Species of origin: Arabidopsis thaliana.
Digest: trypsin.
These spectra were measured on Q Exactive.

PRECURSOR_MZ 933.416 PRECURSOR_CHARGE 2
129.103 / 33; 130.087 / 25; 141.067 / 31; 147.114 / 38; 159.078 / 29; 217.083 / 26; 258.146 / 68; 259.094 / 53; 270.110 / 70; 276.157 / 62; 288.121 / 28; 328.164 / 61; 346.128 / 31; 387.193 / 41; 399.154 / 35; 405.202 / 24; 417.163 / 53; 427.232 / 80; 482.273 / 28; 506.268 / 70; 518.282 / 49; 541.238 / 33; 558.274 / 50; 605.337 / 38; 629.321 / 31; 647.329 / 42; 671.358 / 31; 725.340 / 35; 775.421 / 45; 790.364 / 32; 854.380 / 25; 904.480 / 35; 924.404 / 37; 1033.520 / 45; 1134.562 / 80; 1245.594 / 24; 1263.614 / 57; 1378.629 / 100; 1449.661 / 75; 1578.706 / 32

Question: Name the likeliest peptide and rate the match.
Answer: ASEEADETEEKELEEK (high)

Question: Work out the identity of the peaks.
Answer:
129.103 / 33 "y1-H2O"; 130.087 / 25 "y1-NH3"; 141.067 / 31 "b2-H2O"; 147.114 / 38 "y1"; 159.078 / 29 "b2"; 217.083 / 26 "SE internal"; 258.146 / 68 "y2-H2O"; 259.094 / 53 "EE internal"; 270.110 / 70 "b3-H2O"; 276.157 / 62 "y2"; 288.121 / 28 "b3"; 328.164 / 61 "?"; 346.128 / 31 "SEE internal"; 387.193 / 41 "y3-H2O"; 399.154 / 35 "b4-H2O"; 405.202 / 24 "y3"; 417.163 / 53 "b4"; 427.232 / 80 "?"; 482.273 / 28 "?"; 506.268 / 70 "?"; 518.282 / 49 "y4"; 541.238 / 33 "?"; 558.274 / 50 "?"; 605.337 / 38 "?"; 629.321 / 31 "y5-H2O"; 647.329 / 42 "y5"; 671.358 / 31 "?"; 725.340 / 35 "y12²⁺"; 775.421 / 45 "y6"; 790.364 / 32 "?"; 854.380 / 25 "y14²⁺"; 904.480 / 35 "y7"; 924.404 / 37 "precursor-H2O²⁺"; 1033.520 / 45 "y8"; 1134.562 / 80 "y9"; 1245.594 / 24 "y10-H2O"; 1263.614 / 57 "y10"; 1378.629 / 100 "y11"; 1449.661 / 75 "y12"; 1578.706 / 32 "y13"

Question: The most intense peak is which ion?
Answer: The peak at m/z 1378.629 is the ion y11, which here means the last 11 residues (DETEEKELEEK), charge 1+.

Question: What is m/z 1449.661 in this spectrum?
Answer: The ion observed at m/z 1449.661 is y12. It represents the last 12 residues (ADETEEKELEEK), charge 1+.

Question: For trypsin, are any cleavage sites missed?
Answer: It contains 1, located after K11.

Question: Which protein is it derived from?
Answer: Glutamate synthase 1 [NADH], chloroplastic (GLT1, Q9LV03), residues 1649 to 1664 (not unique: other genes encoding it, 3).